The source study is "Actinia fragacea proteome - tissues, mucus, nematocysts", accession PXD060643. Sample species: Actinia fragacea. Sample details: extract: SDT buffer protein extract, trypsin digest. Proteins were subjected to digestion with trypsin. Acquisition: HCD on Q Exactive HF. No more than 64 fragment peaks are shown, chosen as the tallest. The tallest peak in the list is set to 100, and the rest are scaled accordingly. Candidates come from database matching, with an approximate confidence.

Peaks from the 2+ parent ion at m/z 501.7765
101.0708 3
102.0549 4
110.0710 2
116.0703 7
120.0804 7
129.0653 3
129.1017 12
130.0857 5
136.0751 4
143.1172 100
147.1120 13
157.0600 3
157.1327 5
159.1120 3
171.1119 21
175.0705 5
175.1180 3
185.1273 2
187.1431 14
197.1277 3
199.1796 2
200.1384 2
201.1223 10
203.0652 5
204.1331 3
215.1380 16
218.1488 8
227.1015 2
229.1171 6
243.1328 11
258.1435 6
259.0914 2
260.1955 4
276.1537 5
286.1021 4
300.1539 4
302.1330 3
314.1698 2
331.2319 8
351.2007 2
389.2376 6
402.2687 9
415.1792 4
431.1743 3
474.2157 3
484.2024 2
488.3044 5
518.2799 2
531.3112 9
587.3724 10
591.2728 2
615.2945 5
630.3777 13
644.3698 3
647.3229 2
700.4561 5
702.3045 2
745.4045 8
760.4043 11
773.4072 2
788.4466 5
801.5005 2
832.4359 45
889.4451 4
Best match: GISDVEALAK
Confidence: very high
Lower-ranked matches: n/a
Mods: none; Precursor mass error: -0.9 ppm; Bond coverage: 8 of 9; Protein match: Uncharacterized protein LOC116297910 (LOC116297910, A0A6P8I3Q6); Precursor neutral mass: 1001.538 Da; Order not fixed by the main ion series: G1-I2
Peaks accounted for:
102.0549  E immonium
129.1017  y1-18
130.0857  y1-17
143.1172  a2
147.1120  y1
157.1327  internal AL-28
171.1119  b2
175.0705  internal SD-28
185.1273  internal AL
200.1384  y2-18
201.1223  y2-17
203.0652  internal SD
218.1488  y2
229.1171  internal VE
258.1435  b3
300.1539  internal VEA
302.1330  internal SDV
314.1698  internal EAL
331.2319  y3
402.2687  y4
415.1792  internal DVEA
431.1743  internal SDVE
531.3112  y5
630.3777  y6
745.4045  y7
832.4359  y8